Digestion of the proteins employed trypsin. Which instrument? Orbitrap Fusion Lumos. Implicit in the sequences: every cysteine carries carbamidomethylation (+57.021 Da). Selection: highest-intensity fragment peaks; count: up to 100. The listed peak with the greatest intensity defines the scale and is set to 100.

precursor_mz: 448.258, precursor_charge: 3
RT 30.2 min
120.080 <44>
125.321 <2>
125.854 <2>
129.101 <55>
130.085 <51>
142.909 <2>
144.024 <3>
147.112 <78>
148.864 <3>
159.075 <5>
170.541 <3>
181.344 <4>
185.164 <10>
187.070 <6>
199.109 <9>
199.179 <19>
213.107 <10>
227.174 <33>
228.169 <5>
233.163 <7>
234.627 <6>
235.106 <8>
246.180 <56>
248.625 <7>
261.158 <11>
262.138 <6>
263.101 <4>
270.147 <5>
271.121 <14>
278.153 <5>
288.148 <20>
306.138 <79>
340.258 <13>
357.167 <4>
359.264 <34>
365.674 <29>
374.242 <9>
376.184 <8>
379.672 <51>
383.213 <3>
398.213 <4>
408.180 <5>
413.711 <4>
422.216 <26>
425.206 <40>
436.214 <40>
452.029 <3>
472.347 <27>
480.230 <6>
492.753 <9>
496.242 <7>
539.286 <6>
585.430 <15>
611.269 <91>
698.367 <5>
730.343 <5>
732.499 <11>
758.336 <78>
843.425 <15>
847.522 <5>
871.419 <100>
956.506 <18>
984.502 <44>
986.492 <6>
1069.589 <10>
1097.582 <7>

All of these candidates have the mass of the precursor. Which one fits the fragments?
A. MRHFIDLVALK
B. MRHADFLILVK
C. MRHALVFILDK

It's B: MRHADFLILVK. Ion matches (b and y): 4 for A, 21 for B and 8 for C.

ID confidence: near certain, 99%
What each peak is:
871.419	b7
611.269	b5
306.138	b5++
147.112	y1
758.336	b6
246.180	y2
129.101	y1-H2O
379.672	b6++
130.085	y1-NH3
120.080	F immonium
984.502	b8
425.206	b3
436.214	b7++
359.264	y3
227.174	int(LI)
472.347	y4
288.148	b2
199.179	int(LI-CO)
956.506	a8
843.425	a7
585.430	y5
271.121	b2-NH3
340.258	int(LIL)
261.158	int(FL)
732.499	y6
213.107	b3++
1069.589	a9
374.242	int(FLI)
492.753	b8++
376.184	int(DFL)
235.106	int(DF-CO)
1097.582	b9
233.163	int(FL-CO)
496.242	b4
248.625	b4++
480.230	int(RHAD)
187.070	int(AD)
159.075	int(AD-CO)
408.180	b3-NH3
730.343	a6
228.169	y2-H2O
847.522	y7
263.101	int(DF)